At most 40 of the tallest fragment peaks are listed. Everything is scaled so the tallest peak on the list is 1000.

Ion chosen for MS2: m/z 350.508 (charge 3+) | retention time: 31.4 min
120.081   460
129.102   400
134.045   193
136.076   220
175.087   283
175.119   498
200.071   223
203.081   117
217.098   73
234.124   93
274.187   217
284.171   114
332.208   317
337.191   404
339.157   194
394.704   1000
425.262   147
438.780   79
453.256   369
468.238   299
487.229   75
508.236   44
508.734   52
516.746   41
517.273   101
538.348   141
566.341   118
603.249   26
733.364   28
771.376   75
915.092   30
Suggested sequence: NFDRENVR, confident
Calculated monoisotopic mass: 1048.5050 Da
Backbone bonds with an ion: 6 of 7
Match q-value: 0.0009
Taxon: Homo sapiens
Explained peaks:
120.081   460 (imm F)
129.102   400 (?)
134.045   193 (?)
136.076   220 (?)
175.087   283 (?)
175.119   498 (y(1))
200.071   223 (?)
203.081   117 (?)
217.098   73 (?)
234.124   93 (a(2))
274.187   217 (y(2))
284.171   114 (?)
332.208   317 (?)
337.191   404 (y(5)^2+)
339.157   194 (?)
394.704   1000 (y(6)^2+)
425.262   147 (?)
438.780   79 (?)
453.256   369 (?)
468.238   299 (y(7)^2+)
487.229   75 (?)
508.236   44 (?)
508.734   52 (?)
516.746   41 (?)
517.273   101 (y(4))
538.348   141 (?)
566.341   118 (?)
603.249   26 (?)
733.364   28 (?)
771.376   75 (y(6)-NH3)
915.092   30 (?)

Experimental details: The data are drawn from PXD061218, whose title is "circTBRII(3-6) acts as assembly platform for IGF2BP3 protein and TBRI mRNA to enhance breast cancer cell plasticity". The material is from Homo sapiens. Sample details: strain: MDA-MB-231; material: cell lysate; extract: RNA pull-down with biotinylated antisense probe, on-bead tryptic digest. The protein sample was treated with trypsin for digestion. The fragmentation method was HCD, and the measurements were made on Orbitrap Exploris 480.